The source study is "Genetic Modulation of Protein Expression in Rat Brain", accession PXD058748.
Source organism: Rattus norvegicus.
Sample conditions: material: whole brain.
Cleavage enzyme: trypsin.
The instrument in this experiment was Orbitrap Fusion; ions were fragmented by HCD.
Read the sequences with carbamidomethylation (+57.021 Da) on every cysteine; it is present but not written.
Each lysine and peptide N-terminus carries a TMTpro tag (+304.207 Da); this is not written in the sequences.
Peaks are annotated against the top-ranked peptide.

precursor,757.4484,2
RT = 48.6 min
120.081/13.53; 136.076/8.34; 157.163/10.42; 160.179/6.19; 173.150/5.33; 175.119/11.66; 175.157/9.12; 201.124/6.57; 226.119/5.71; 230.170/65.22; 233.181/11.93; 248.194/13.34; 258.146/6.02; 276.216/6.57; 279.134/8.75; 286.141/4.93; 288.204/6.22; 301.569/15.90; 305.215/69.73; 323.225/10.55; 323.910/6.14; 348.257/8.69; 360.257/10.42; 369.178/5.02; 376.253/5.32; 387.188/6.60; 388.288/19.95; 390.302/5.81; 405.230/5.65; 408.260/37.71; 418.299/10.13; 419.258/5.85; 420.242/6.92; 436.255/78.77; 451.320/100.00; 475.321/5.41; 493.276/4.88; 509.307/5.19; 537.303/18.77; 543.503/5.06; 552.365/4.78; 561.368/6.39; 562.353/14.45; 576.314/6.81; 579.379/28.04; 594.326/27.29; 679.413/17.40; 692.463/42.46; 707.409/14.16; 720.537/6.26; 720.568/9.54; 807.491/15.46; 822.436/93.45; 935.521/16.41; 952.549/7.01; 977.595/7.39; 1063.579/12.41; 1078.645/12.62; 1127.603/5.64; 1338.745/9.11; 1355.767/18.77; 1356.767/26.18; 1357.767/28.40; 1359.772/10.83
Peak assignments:
y1 +K 451.320
y2 +Q 579.379
y3 +L 692.463
y4 +D 807.491
y6 +GL 977.595
y7 +T 1078.645
b1 +M 436.255
b2 +T 537.303
b3 +G 594.326
b4 +L 707.409
b5 +D 822.436
b6 +L 935.521
b7 +Q 1063.579
y2-18 561.368
y2-17 562.353
b3-18 576.314
a1 408.260
a2 509.307
a4 679.413
internal-GLD 286.141
internal-TGLD 387.188
cleaved tag 305.215
Suggested sequence: MTGLDLQK 99%
Mods: only the fixed ones | Formula: C54[13C]14H118N12[15N]4O19S | Calculated monoisotopic mass: 1512.8831 Da | Precursor error: -0.6 ppm | Share of listed intensity explained: 58% | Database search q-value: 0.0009 | Organism: Rattus norvegicus | Neutral mass: 1512.882 Da